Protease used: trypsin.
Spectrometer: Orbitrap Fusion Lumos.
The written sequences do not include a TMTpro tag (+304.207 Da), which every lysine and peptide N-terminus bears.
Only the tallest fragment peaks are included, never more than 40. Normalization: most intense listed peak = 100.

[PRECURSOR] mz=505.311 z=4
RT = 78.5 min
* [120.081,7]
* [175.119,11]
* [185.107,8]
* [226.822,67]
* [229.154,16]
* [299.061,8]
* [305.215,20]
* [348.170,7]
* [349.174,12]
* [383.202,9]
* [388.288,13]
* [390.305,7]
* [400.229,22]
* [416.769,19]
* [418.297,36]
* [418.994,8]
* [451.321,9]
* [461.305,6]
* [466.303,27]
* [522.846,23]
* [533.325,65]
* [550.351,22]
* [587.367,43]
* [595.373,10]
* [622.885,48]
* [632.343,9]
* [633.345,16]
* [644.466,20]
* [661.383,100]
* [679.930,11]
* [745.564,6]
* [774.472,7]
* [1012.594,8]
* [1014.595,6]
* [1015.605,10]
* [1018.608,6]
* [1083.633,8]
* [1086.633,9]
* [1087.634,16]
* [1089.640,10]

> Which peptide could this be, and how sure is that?
LDQLAEIVKPQR
Reliability: high, 99%

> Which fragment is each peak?
175.119 y1, 400.229 y3, 416.769 y4++, 466.303 y5++, 522.846 y6++, 587.367 y7++, 622.885 y8++, 418.297 b1, 533.325 b2, 661.383 b3, 774.472 b4, 1087.634 b7, 383.202 y3-NH3, 390.305 a1, 305.215 cleaved tag